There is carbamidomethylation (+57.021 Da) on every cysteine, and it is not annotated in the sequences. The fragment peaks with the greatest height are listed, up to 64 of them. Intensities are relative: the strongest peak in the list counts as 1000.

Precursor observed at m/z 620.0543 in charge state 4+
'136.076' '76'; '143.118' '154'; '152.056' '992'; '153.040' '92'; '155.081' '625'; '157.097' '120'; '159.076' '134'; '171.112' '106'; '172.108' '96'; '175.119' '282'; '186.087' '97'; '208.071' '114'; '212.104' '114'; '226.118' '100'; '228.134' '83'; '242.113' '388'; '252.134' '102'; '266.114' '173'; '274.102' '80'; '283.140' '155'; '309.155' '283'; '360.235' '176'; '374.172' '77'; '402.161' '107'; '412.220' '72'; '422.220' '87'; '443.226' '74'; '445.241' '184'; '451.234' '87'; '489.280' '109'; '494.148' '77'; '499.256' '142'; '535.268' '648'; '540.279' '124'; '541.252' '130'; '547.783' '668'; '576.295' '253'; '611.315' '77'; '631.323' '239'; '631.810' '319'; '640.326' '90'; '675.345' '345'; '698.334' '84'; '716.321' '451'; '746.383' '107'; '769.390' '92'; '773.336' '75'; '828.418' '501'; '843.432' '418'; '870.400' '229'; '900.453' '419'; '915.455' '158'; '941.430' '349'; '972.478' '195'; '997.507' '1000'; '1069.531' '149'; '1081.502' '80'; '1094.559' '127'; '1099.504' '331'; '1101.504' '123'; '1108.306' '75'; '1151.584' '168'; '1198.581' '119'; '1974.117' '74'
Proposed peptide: GDTGAKGEPGATGVQGPPGPAGEEGKR
Match confidence: confident
Formula: C102H165N33O39
Calculated mass: 2476.1942 Da
Intensity explained: 63%
Backbone bonds with an ion: 17 of 26
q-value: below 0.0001
Taxon: Mus musculus
Observed mass: 2476.188 Da
Order taken from the database: G1-T3, G4-A5, K6-E8, P9-G10, T12-G13, G22-E23, G25-K26
Fragment matches: y1 at 175.119, y3 at 360.235, y4 at 489.280, y6 at 675.345, y7 at 746.383, y8 at 843.432, y8²⁺ at 422.220, y9 at 900.453, y10 at 997.507, y10²⁺ at 499.256, y11 at 1094.559, y11²⁺ at 547.783, y12 at 1151.584, y12²⁺ at 576.295, y13²⁺ at 640.326, b3 at 274.102, b5 at 402.161, b8 at 716.321, b10 at 870.400, b11 at 941.430, b13 at 1099.504, b14 at 1198.581, y3-NH3²⁺ at 172.108, y13-H2O²⁺ at 631.323, y13-NH3²⁺ at 631.810, b13-H2O at 1081.502, b13-H2O²⁺ at 541.252, PG internal at 155.081, GV internal at 157.097, TG internal at 159.076, QG internal at 186.087, PGA internal at 226.118, VQ internal at 228.134, GPP internal at 252.134, QGP internal at 283.140, GPPG internal at 309.155, KGEP internal at 412.220

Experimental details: Species of origin: Mus musculus. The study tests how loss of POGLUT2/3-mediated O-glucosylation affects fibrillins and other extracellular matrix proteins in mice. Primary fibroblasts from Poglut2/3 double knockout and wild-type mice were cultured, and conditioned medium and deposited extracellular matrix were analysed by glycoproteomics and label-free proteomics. Proteolysis: trypsin. Fragmentation by HCD; spectra measured on Q Exactive.